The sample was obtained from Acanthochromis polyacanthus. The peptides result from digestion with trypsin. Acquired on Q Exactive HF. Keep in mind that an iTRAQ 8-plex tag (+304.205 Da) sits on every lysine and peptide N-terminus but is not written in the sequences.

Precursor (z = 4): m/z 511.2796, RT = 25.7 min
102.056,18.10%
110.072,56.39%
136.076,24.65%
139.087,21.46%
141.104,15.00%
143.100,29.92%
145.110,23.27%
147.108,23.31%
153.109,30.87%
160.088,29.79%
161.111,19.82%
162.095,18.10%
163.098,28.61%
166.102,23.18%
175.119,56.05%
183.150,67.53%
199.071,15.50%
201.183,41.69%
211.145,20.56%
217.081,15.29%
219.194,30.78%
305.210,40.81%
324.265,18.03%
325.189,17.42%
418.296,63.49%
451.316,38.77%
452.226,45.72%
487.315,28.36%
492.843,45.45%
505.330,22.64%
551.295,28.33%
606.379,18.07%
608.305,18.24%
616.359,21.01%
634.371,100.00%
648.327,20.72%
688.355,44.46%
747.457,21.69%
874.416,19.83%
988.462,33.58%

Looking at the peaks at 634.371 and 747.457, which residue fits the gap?
It works out to 113.086, which fits leucine or isoleucine (L/I) (residue mass 113.084).

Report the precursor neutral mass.
A neutral mass of 2041.089 Da follows from (m/z − 1.00728) × 4.

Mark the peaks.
[(175.12, "y1 +R"), (452.23, "y4 +GGY"), (551.30, "y5 +V"), (688.36, "y6 +H"), (874.42, "y8 +AD"), (988.46, "y9 +N"), (648.33, "y12++ +PPI"), (418.30, "b1 +I"), (505.33, "b2 +S"), (634.37, "b3 +E"), (747.46, "b4 +L"), (487.32, "b2-H2O"), (616.36, "b3-H2O"), (606.38, "a3"), (183.15, "internal LP-CO"), (199.07, "internal SE-H2O"), (211.15, "internal LP"), (217.08, "internal SE"), (325.19, "internal PIN"), (608.31, "internal PPINAD"), (102.06, "imm(E)"), (110.07, "imm(H)"), (136.08, "imm(Y)")]

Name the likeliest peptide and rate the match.
ISELPPINADHVGGYR, probability 0.99

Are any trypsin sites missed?
No, none.

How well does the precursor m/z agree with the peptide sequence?
That is an error of -0.3 ppm, since the calculated m/z is 511.2798.

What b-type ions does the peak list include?
b1, b2, b3 and b4.